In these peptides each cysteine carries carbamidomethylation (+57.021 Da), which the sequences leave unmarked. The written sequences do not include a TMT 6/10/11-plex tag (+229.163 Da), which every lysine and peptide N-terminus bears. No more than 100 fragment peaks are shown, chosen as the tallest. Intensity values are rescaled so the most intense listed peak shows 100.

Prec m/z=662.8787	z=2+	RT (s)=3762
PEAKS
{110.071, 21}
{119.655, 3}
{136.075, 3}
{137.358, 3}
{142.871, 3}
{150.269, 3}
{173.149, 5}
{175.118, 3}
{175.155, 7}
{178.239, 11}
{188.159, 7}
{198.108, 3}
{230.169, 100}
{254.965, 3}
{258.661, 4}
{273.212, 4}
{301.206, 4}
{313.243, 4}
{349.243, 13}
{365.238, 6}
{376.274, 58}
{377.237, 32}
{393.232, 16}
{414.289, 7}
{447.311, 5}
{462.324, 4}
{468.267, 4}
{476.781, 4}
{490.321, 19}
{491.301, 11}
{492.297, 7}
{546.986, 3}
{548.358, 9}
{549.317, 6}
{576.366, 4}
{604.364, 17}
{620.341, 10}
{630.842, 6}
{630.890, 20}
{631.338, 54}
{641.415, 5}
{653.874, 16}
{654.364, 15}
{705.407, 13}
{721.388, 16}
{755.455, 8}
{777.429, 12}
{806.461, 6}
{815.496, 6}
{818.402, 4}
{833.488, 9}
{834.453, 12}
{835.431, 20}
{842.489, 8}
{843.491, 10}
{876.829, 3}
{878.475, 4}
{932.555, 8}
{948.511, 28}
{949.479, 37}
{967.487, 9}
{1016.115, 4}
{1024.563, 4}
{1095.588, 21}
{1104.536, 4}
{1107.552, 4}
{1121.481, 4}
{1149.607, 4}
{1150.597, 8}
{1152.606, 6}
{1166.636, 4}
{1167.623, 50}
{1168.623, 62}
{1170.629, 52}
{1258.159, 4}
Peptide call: FLNTEDK
Estimated confidence: 0.99
Mods: only the fixed ones
Theoretical neutral mass: 1323.7440 Da
Cleavage: one end was not made by the enzyme
Peak labels:
230.169,cleaved tag
349.243,a1
376.274,y1
377.237,b1
462.324,a2
490.321,b2
491.301,y2
576.366,a3
604.364,b3
620.341,y3
653.874,precursor-H2O^2
654.364,precursor-NH3^2
705.407,b4
721.388,y4
806.461,a5
818.402,y5-NH3
834.453,b5
835.431,y5
948.511,y6
949.479,b6

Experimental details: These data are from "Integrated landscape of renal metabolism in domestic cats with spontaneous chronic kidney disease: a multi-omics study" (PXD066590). Derived from Felis catus. Experimental condition: material: kidney cortex. Proteolytic enzyme: trypsin. Measurements were performed with Orbitrap Fusion Lumos as the instrument.